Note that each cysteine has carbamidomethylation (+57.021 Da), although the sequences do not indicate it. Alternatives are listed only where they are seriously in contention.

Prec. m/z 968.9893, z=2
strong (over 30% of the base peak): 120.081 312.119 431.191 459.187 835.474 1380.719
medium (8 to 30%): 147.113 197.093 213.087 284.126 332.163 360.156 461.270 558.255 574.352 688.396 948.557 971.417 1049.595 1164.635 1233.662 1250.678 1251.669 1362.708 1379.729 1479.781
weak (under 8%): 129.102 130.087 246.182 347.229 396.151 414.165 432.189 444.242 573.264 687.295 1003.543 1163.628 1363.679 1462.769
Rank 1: (+27.99)-APDFVESNTIFNLNTVK
Confidence: 0.90
Chemical formula: C87H133N21O29
Explained intensity: 82%
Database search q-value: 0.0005
Interpreted peaks: 120.081 Imm-F | 129.102 y(1)-H2O | 130.087 y(1)-NH3 | 147.113 y(1) | 197.093 b(2) | 213.087 internal PD | 246.182 y(2) | 284.126 a(3) | 312.119 b(3) | 347.229 y(3) | 360.156 internal PDF | 431.191 a(4) | 444.242 y(4)-NH3 | 459.187 b(4) | 461.270 y(4) | 558.255 b(5) | 574.352 y(5) | 687.295 b(6) | 688.396 y(6) | 835.474 y(7) | 948.557 y(8) | 971.417 b(9)-H2O | 1049.595 y(9) | 1163.628 y(10) | 1233.662 y(11)-NH3 | 1250.678 y(11) | 1362.708 y(12)-NH3 | 1379.729 y(12)

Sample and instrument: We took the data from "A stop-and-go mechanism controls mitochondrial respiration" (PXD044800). The material is from Saccharomyces cerevisiae. Sample conditions: material: mitochondria. Protease for the digest: trypsin. Measurements were performed with Orbitrap Exploris 480 as the instrument.